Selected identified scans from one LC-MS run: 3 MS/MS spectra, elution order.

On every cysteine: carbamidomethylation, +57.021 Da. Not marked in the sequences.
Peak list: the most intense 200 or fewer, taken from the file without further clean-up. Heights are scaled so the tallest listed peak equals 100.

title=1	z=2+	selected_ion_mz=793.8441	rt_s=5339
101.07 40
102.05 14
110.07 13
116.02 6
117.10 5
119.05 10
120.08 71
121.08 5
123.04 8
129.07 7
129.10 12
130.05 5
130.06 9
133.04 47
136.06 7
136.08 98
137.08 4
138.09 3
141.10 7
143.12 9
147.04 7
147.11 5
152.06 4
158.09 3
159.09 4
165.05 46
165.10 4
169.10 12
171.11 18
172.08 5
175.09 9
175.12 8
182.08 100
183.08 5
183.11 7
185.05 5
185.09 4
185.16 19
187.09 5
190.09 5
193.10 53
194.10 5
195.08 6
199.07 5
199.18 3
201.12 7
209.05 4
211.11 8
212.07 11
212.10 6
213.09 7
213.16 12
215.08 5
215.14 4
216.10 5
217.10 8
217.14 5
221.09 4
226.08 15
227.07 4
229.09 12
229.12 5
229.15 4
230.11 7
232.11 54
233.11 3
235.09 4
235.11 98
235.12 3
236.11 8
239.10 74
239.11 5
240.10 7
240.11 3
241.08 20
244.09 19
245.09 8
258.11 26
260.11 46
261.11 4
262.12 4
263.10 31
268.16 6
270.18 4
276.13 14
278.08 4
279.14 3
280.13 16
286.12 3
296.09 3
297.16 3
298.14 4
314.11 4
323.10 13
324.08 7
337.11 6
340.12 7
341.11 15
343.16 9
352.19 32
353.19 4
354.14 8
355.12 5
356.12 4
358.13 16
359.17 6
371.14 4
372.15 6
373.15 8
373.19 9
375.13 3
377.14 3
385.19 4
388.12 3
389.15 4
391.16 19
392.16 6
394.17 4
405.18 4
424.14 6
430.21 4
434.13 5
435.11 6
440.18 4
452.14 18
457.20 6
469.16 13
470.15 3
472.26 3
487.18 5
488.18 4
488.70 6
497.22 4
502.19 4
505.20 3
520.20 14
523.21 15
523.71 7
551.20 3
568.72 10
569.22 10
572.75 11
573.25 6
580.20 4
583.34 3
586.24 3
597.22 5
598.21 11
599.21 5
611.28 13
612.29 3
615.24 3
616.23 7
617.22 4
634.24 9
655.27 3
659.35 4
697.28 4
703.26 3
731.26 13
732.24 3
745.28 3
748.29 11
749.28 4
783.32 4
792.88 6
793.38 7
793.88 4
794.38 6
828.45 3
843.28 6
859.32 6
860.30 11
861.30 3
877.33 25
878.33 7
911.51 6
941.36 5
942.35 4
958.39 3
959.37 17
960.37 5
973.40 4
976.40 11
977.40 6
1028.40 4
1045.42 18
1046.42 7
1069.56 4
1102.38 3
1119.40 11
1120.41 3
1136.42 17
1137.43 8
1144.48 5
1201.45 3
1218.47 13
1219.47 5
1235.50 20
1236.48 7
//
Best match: DFQENNEVCVIGY, secure, 99%
Protein's organism: Brugia malayi
Stretches of unproven order: D1-F2
Marked peaks:
101.07	immonium Q
102.05	immonium E
120.08	immonium F
121.08	immonium F isotope
133.04	immonium C(cam)
136.08	immonium Y
137.08	immonium Y isotope
143.12	IG-CO internal
171.11	IG internal
182.08	y1+
183.08	y1+ isotope
185.16	VI-CO internal
201.12	EV-CO internal
211.11	EV-H2O internal
213.16	VI internal
216.10	EN-CO internal
221.09	y2-H2O+
226.08	EN-H2O internal
229.09	NN internal
229.12	EV internal
230.11	QE-CO internal
232.11	VC-CO internal
233.11	VC-CO internal isotope
235.11	a2+
236.11	a2+ isotope
239.10	y2+
240.10	QE-H2O internal
240.11	y2+ isotope
244.09	EN internal
245.09	b2-H2O+
258.11	QE internal
260.11	VC internal
261.11	VC internal isotope
263.10	b2+
270.18	VIG internal
276.13	FQ internal
340.12	ENN-H2O internal
343.16	NEV internal
352.19	y3+
353.19	y3+ isotope
354.14	QEN-H2O internal
358.13	ENN internal
359.17	VCV internal
371.14	EVC-H2O internal
372.15	QEN internal
373.15	b3-H2O+
373.19	CVI internal
389.15	EVC internal
391.16	b3+
392.16	b3+ isotope
405.18	FQE internal
430.21	CVIG internal
457.20	NNEV internal
472.26	VCVI internal
487.18	ENNE internal
502.19	b4-H2O+
520.20	b4+
611.28	y5+
612.29	y5+ isotope
616.23	b5-H2O+
617.22	b5-NH3+
634.24	b5+
731.26	b6-NH3+
748.29	b6+
859.32	b7-H2O+
860.30	b7-NH3+
861.30	b7-NH3+ isotope
877.33	b7+
878.33	b7+ isotope
958.39	b8-H2O+
959.37	b8-NH3+
960.37	b8-NH3+ isotope
976.40	b8+
977.40	b8+ isotope
1119.40	b9-NH3+
1120.41	b9-NH3+ isotope
1136.42	b9+
1137.43	b9+ isotope
1218.47	b10-NH3+
1219.47	b10-NH3+ isotope
1235.50	b10+

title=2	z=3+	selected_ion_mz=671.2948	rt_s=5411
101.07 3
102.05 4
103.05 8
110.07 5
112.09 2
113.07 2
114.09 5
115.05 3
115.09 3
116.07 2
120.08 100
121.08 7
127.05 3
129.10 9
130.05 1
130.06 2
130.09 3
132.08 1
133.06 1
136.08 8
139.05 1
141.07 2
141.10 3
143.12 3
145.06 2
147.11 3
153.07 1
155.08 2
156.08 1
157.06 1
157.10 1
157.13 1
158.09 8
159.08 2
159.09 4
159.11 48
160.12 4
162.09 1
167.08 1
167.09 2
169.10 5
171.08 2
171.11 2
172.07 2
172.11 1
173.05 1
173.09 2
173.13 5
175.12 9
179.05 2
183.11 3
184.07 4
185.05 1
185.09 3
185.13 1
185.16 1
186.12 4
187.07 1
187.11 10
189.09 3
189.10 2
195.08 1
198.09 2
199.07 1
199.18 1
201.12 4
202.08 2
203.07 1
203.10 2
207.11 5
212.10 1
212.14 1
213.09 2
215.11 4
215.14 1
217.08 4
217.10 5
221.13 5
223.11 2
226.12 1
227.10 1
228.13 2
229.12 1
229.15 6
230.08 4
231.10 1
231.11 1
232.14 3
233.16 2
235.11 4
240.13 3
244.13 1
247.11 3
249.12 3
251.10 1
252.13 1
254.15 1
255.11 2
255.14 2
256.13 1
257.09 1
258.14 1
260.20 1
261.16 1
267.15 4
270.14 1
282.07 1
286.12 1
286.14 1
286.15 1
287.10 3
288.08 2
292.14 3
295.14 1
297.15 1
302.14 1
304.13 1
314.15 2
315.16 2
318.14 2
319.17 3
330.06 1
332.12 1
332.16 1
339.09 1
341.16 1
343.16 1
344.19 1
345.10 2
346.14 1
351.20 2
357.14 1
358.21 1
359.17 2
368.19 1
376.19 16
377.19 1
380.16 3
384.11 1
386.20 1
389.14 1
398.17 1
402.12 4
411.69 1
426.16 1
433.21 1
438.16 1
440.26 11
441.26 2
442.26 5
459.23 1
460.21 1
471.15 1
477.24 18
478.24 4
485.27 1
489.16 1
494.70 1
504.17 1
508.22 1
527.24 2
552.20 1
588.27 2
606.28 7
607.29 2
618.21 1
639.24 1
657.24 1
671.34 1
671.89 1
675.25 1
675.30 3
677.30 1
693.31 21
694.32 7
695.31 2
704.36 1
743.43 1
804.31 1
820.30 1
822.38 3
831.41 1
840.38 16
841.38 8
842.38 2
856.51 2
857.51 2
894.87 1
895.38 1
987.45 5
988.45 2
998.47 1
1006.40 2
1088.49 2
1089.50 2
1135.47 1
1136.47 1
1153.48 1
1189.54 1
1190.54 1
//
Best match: SVGGGDDSFTTFFSETGSGR selected as M+1, secure, 99%
Stretches of unproven order: S1-V2, G4-S8
Marked peaks:
102.05	immonium E
112.09	immonium R-NH3
115.05	GG internal
120.08	immonium F
121.08	immonium F isotope
127.05	GS-H2O internal
129.10	VG-CO internal
141.07	TG-H2O internal
145.06	GS internal
157.10	VG internal
158.09	y1-NH3+
159.08	TG internal
159.11	a2+
160.12	a2+ isotope
169.10	b2-H2O+
172.07	GGG internal
173.05	GD internal
175.12	y1+
184.07	GSG-H2O internal
185.05	DS-H2O internal
185.09	TT-H2O internal
187.11	b2+
189.09	SE-CO internal
199.07	SE-H2O internal
202.08	GSG internal
203.07	DS internal
203.10	TT internal
207.11	SF-CO internal
213.09	ET-H2O internal
215.11	y2-NH3+
217.08	SE internal
217.10	SF-H2O internal
221.13	FT-CO internal
226.12	b3-H2O+
230.08	GGD internal
231.10	ET internal
231.11	FT-H2O internal
232.14	y2+
235.11	SF internal
244.13	b3+
249.12	FT internal
267.15	FF-CO internal
287.10	GGGD internal
288.08	GDD internal
295.14	FF internal
302.14	y3-NH3+
319.17	y3+
345.10	GGDD internal
359.17	y4-NH3+
376.19	y4+
377.19	y4+ isotope
411.69	y8-H2O++
459.23	y5-H2O+
460.21	y5-NH3+
477.24	y5+
478.24	y5+ isotope
588.27	y6-H2O+
606.28	y6+
607.29	y6+ isotope
657.24	b8-H2O+
675.25	b8+
675.30	y7-H2O+
693.31	y7+
694.32	y7+ isotope
695.31	y7+ 2nd isotope
804.31	b9-H2O+
822.38	y8-H2O+
840.38	y8+
841.38	y8+ isotope
842.38	y8+ 2nd isotope
987.45	y9+
988.45	y9+ isotope
1006.40	b11-H2O+
1088.49	y10+
1089.50	y10+ isotope
1189.54	y11+
1190.54	y11+ isotope

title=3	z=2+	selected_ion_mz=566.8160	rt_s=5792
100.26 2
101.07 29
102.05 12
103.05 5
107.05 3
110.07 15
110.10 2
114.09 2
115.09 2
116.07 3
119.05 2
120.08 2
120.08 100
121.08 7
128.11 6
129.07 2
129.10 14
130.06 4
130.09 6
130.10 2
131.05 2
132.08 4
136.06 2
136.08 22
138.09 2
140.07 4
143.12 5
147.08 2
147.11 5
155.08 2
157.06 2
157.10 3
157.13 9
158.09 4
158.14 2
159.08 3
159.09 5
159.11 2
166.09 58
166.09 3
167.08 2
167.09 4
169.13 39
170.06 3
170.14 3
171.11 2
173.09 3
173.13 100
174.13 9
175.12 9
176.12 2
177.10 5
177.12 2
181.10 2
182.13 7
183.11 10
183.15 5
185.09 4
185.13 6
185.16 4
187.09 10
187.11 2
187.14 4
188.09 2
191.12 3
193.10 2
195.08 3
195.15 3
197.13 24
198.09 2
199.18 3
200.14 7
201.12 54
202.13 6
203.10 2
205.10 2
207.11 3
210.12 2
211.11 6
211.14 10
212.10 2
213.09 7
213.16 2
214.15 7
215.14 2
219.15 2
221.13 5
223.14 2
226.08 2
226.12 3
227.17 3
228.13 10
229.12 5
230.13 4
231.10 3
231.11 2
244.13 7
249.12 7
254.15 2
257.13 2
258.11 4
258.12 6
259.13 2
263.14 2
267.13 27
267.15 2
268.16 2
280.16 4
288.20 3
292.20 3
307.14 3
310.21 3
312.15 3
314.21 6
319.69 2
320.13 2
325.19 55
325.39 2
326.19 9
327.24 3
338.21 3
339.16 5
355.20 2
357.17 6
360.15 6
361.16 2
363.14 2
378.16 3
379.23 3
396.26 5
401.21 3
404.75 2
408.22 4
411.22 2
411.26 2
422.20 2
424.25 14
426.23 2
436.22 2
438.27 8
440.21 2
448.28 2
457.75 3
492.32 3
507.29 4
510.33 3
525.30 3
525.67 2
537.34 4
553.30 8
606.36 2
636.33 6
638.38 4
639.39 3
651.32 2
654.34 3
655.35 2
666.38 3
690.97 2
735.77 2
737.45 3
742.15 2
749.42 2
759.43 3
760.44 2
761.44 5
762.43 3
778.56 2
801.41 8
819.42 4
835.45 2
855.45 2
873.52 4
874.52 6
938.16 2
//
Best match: TVLPVQVETF, secure, 99%
Stretches of unproven order: T1-V2
Marked peaks:
101.07	immonium Q
102.05	immonium E
120.08	immonium F
121.08	immonium F isotope
166.09	y1+
167.09	y1+ isotope
169.13	PV-CO internal
170.14	PV-CO internal isotope
173.13	a2+
174.13	a2+ isotope
183.11	b2-H2O+
183.15	LP-CO internal
185.16	VL-CO internal
197.13	PV internal
200.14	VQ-CO internal
201.12	b2+
202.13	b2+ isotope
203.10	ET-CO internal
211.11	VE-H2O internal
211.14	LP internal
213.09	ET-H2O internal
213.16	VL internal
228.13	VQ internal
229.12	VE internal
231.10	ET internal
249.12	y2-H2O+
267.13	y2+
310.21	VLP internal
314.21	b3+
325.19	PVQ internal
326.19	PVQ internal isotope
339.16	QVE-H2O internal
357.17	QVE internal
378.16	y3-H2O+
411.26	b4+
424.25	PVQV internal
438.27	LPVQ internal
492.32	b5-H2O+
510.33	b5+
553.30	PVQVE internal
638.38	b6+
639.39	b6+ isotope
654.34	PVQVET internal
737.45	b7+
801.41	y7-H2O+
819.42	y7+

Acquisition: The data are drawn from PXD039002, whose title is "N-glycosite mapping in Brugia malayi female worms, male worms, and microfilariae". Taxon: Brugia malayi. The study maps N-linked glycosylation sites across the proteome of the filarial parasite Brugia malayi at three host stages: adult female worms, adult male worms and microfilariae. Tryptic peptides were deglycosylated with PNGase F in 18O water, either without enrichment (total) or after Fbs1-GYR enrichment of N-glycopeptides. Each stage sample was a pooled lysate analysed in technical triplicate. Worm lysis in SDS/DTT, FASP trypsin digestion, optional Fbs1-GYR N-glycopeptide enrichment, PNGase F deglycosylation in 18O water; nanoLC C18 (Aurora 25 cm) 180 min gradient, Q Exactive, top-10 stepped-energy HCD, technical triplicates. Recorded for this sample: material: microfilariae; time: microfilariae; treatment: PNGase F deglycosylation in 18O water; extract: total tryptic peptides (no enrichment). Protein digestion was performed with trypsin. Spectra were recorded on Q Exactive using HCD fragmentation.